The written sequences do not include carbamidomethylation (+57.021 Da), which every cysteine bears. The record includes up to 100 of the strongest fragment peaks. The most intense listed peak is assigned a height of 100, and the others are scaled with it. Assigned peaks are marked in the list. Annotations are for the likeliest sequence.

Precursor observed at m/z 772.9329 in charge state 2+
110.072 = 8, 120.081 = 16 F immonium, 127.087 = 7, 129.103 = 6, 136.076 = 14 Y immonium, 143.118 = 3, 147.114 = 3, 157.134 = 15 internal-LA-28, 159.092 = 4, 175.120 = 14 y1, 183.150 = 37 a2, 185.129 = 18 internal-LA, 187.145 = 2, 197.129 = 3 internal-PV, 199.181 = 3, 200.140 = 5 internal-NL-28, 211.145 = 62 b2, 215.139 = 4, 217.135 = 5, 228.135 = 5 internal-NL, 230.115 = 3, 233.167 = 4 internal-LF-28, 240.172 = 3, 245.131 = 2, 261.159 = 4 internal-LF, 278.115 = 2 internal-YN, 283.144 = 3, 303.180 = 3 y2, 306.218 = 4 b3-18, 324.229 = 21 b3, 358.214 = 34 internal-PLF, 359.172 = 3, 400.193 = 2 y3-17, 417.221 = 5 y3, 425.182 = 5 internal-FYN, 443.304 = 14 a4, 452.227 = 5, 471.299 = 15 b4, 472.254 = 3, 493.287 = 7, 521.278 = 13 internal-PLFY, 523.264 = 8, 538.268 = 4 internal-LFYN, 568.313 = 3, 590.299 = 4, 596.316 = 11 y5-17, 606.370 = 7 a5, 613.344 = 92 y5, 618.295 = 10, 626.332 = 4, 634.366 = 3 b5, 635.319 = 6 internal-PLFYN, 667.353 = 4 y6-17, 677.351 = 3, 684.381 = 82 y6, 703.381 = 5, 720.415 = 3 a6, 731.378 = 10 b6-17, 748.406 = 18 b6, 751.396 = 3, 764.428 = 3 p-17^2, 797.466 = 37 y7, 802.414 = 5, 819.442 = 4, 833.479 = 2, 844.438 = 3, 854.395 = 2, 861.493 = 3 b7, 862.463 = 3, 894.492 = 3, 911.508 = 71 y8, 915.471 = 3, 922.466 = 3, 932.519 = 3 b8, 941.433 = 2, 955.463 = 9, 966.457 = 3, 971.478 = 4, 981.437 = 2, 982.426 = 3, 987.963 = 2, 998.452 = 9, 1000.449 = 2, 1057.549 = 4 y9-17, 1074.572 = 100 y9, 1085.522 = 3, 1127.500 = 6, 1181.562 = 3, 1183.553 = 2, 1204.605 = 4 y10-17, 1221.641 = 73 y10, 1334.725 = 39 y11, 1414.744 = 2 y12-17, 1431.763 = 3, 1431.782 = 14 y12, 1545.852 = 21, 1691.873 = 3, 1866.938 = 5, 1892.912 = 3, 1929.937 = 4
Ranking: {"LPLFYNLAPVNQR": 0.99}
Modifications: none | Monoisotopic mass: 1543.8511 Da | Precursor error: +0.1 ppm | Backbone bonds with an ion: 11 of 12 | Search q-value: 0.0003 | Order taken from the database: P9-V10

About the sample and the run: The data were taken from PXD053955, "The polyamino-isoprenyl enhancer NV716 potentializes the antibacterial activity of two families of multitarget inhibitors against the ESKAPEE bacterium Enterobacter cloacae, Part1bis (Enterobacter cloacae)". The sample is from Enterobacter cloacae. Sample details: strain: ATCC 23355; material: cell lysate; extract: streptavidin enrichment of click-labelled proteins. Protease: trypsin. The experiment used Q Exactive Plus as its mass spectrometer. Fragment m/z values are singly charged equivalents where a charge could be assigned, and as recorded otherwise.